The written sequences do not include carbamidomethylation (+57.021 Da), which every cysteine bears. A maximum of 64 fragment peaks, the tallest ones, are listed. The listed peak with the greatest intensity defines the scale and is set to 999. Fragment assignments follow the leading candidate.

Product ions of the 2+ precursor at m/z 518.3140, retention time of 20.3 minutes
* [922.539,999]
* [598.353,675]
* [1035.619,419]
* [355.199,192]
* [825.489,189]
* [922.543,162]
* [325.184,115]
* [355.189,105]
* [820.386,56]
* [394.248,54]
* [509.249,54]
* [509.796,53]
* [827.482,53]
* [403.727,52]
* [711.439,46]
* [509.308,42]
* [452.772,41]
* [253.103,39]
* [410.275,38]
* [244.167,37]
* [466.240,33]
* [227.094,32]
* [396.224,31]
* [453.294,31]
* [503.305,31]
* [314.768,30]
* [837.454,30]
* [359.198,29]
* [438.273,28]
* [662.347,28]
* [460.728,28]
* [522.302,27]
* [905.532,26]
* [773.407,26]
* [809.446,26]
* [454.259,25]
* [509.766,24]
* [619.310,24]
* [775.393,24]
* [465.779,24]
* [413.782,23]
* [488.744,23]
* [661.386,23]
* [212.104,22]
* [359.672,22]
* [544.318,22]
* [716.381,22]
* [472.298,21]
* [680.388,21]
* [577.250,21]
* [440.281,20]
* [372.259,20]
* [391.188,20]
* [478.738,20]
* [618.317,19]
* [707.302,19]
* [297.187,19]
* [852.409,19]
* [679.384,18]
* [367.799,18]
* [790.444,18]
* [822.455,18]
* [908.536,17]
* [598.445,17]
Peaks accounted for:
internal PN	212.10
y2	244.17
a3	297.19
b3	325.18
internal PEK	355.20
y3	372.26
a4	410.28
b4	438.27
y8-18^2	452.77
precursor-18^2	509.31
precursor-17^2	509.80
y5	598.35
y6	711.44
y7	825.49
y8	922.54
precursor	1035.62
Likeliest peptide: IPNLPEKPK, probability 99%
Chemical formula: C48H82N12O13
Precursor mass error: +1.0 ppm
Backbone bonds with an ion: 6 of 8
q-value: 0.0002
Protein: NADH-quinone oxidoreductase chain E (nuoE, A0A0H3C808)
Location: 211-219
Protein's organism: Caulobacter vibrioides
Neutral mass: 1034.613 Da
Order taken from the database: P5-E6, P8-K9

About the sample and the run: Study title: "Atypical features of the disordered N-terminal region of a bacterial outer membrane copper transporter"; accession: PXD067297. Origin (species): Caulobacter vibrioides NA1000. Conditions of this sample: strain: NA1000; medium: PYE. Digest: trypsin. Instrument used: timsTOF Pro.